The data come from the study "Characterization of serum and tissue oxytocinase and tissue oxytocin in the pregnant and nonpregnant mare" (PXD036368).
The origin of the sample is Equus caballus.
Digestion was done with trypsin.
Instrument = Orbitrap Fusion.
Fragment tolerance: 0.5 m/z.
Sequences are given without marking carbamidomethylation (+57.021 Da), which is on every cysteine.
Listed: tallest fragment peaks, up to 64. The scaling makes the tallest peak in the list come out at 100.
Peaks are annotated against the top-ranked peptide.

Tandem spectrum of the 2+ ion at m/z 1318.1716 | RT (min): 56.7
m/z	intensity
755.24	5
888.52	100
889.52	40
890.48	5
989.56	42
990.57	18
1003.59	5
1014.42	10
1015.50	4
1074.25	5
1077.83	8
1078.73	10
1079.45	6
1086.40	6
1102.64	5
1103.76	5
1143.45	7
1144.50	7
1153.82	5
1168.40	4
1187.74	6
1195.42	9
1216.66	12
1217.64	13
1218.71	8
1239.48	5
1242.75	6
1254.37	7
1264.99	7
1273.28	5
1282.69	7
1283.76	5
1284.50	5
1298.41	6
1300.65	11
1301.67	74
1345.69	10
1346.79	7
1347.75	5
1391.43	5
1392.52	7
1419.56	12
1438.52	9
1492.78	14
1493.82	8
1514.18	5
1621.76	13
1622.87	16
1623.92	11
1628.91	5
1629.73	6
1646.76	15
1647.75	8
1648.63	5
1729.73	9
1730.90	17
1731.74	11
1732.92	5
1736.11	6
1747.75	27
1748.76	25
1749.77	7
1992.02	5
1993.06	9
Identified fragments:
755.24,b7-NH3
888.52,y8
889.52,y8 isotope
989.56,y9
990.57,y9 isotope
1014.42,b9
1015.50,b9 isotope
1102.64,y10
1143.45,b10
1216.66,y11
1345.69,y12
1346.79,y12 isotope
1419.56,b12
1492.78,y13
1493.82,y13 isotope
1621.76,y14
1622.87,y14 isotope
1629.73,b14-NH3
1646.76,b14
1647.75,b14 isotope
1729.73,b15-H2O
1747.75,b15
1748.76,b15 isotope
1992.02,y17
Possible sequences: {"GPNEFVQEIEFENLTPGSVIIFR": "90%"}
Modified residues: none | Calculated mass: 2634.3330 Da | Precursor mass error: -1.6 ppm | From protein: Glycogen debranching enzyme (AGL, A8BQB4) | Observed mass: 2634.329 Da